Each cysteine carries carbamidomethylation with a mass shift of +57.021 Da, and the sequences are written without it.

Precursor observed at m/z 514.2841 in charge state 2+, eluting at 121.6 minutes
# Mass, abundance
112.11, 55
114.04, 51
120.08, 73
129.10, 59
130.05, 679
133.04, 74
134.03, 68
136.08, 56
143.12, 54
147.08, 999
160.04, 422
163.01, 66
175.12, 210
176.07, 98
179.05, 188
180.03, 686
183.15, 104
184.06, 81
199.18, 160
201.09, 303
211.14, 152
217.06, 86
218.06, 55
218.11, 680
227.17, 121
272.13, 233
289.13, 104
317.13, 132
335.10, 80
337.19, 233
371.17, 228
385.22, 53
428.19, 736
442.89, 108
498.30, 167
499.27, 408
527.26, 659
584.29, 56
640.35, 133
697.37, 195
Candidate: [Delta:H(2)C(2)]-LACGVIGIAQ - 0.90
Error: +0.4 ppm; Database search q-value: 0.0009; Protein match: Superoxide dismutase [Cu-Zn] (SOD1, P00441); Taxon: Homo sapiens
Fragment ions: 112.11 (a1); 130.05 (y1-NH3); 133.04 (imm. C(cam)); 147.08 (y1); 183.15 (a2); 201.09 (y2-NH3); 211.14 (b2); 218.06 (int CG); 218.11 (y2); 317.13 (int CGV); 371.17 (b3); 428.19 (b4); 499.27 (a5); 527.26 (b5); 640.35 (b6); 697.37 (b7)

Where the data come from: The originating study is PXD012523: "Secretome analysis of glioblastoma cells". The sample was obtained from Homo sapiens. Sample conditions: strain: LN308 glioblastoma cell line; material: conditioned medium (secretome); medium: serum-free DMEM; extract: ethanol-precipitated proteins, tryptic digest. The peptides come from proteins digested with trypsin. Fragmentation by HCD; spectra measured on Q Exactive.